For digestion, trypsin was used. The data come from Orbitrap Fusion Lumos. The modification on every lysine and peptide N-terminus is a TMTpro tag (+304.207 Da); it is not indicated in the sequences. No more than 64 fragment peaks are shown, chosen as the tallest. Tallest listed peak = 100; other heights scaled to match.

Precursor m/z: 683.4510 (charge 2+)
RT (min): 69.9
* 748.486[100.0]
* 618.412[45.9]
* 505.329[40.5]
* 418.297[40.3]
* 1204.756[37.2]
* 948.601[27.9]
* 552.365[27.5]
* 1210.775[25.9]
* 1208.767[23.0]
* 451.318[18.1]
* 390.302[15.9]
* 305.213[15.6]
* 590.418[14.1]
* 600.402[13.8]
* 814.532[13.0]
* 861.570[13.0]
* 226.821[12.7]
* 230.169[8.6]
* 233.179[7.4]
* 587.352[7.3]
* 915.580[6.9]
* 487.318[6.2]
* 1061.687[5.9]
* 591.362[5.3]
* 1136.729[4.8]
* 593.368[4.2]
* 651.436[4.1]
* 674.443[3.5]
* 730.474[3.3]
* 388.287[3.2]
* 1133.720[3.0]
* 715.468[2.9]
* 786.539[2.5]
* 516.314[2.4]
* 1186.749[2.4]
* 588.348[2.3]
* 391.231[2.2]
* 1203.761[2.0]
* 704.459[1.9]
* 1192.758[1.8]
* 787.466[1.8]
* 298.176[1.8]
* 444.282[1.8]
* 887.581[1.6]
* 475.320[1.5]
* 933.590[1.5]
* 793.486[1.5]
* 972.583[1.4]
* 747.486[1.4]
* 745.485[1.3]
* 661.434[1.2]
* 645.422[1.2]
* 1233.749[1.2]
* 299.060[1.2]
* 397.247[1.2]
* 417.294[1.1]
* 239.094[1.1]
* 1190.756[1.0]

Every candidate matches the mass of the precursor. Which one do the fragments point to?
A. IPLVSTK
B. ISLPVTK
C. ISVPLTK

Final answer: B, ISLPVTK.

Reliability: 99%
Annotation:
| m/z | ion |
|---|---|
| 298.176 | int SLP |
| 305.213 | tag ion |
| 390.302 | a1 |
| 418.297 | b1 |
| 451.318 | y1 |
| 487.318 | b2-H2O |
| 505.329 | b2 |
| 552.365 | y2 |
| 590.418 | a3 |
| 600.402 | b3-H2O |
| 618.412 | b3 |
| 651.436 | y3 |
| 674.443 | precursor-H2O²⁺ |
| 715.468 | b4 |
| 730.474 | y4-H2O |
| 748.486 | y4 |
| 786.539 | a5 |
| 814.532 | b5 |
| 861.570 | y5 |
| 887.581 | a6 |
| 915.580 | b6 |
| 948.601 | y6 |